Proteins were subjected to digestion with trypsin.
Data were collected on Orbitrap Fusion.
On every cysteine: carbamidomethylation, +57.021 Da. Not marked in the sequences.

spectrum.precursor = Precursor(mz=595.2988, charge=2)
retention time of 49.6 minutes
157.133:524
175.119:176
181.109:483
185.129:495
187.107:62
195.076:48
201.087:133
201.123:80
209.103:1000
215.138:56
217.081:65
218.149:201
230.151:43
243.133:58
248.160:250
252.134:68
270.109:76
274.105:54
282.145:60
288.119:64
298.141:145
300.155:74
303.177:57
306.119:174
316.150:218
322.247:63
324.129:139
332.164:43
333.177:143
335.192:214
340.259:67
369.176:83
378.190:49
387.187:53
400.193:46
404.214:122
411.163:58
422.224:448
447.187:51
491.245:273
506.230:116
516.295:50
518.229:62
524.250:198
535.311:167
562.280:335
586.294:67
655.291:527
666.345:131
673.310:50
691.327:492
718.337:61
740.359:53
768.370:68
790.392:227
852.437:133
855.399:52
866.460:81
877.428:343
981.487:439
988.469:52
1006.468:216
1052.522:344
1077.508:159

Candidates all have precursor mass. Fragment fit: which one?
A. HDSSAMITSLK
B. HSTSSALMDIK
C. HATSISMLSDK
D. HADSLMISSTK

Choice D, HADSLMISSTK. b and y ion matches: 1 for A, 1 for B, 4 for C and 16 for D.

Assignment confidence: confident
Assignments:
181.11 → a2
201.12 → int. SL
209.10 → b2
230.15 → y2-H2O
248.16 → y2
274.11 → int. ADS
298.14 → int. DSL-H2O
306.12 → b3-H2O
316.15 → int. DSL
324.13 → b3
332.16 → int. SLM
335.19 → y3
387.19 → int. ADSL
404.21 → y4-H2O
411.16 → b4
422.22 → y4
447.19 → int. DSLM
491.25 → y9++
506.23 → b5-H2O
524.25 → b5
535.31 → y5
586.29 → precursor-H2O++
655.29 → b6
666.35 → y6
768.37 → b7
855.40 → b8
866.46 → y8
981.49 → y9
1052.52 → y10
Probably mixed in: LAESVEASADAK (2+, m/z 595.80): b2 185.13, y2 218.15, y3 333.18, y6 562.28, y7 691.33, y8 790.39, y9 877.43, y10 1006.47, y11 1077.51